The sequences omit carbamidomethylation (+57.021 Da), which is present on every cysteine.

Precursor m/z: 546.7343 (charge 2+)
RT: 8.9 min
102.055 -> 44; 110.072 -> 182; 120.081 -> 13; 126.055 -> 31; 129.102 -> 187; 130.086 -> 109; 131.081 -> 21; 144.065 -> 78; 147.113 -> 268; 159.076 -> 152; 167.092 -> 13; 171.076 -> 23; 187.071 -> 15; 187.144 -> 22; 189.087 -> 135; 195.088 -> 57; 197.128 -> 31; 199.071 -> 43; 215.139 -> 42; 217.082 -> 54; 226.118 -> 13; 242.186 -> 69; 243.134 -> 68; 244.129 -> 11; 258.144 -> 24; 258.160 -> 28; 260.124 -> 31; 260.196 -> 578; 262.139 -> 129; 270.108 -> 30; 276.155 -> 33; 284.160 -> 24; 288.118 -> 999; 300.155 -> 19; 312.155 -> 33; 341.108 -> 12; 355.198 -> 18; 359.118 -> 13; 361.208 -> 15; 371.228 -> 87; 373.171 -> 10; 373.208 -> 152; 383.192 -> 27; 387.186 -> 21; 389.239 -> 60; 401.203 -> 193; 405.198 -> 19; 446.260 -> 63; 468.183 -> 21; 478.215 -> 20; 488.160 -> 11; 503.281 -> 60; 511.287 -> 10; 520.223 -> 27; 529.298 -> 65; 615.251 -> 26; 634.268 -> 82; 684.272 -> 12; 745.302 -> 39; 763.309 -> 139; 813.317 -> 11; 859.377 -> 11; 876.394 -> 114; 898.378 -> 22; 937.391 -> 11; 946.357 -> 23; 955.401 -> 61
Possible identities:
1) HGGSEFSEDK	95%
Formula: C45H65N13O19
Theoretical neutral mass: 1091.4520 Da
Cleavages seen: 6 of 9
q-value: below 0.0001
Precursor neutral mass: 1091.454 Da
Order not shown by the fragments: G3-E5, S7-E8
Peak labels: imm(E) at 102.055, imm(H) at 110.072, imm(F) at 120.081, y1-H2O at 129.102, y1-NH3 at 130.086, y1 at 147.113, a2 at 167.092, b2 at 195.088, y2-H2O at 244.129, y2 at 262.139, y3-H2O at 373.171, b5 at 468.183, y4 at 478.215, b6 at 615.251, b7-H2O at 684.272, b8-H2O at 813.317, y8 at 898.378, y9-H2O at 937.391, b9 at 946.357, y9 at 955.401
Likely co-fragmented peptide: DTLENDEEK (2+, m/z 546.74): b2 at 217.082, y2 at 276.155, y3 at 405.198, y4 at 520.223, y5 at 634.268, y6 at 763.309, y7 at 876.394

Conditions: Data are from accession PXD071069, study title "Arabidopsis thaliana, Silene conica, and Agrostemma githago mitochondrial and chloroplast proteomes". Recorded for this sample: organism: Arabidopsis thaliana; strain: Col-0; material: purified chloroplasts from rosette leaves; time: about 9 weeks after sowing; medium: potting mix, short day (10 h light); extract: PreOmics iST lysis, S-trap tryptic digest. enzyme=trypsin. Fragmentation by HCD; spectra measured on Q Exactive HF.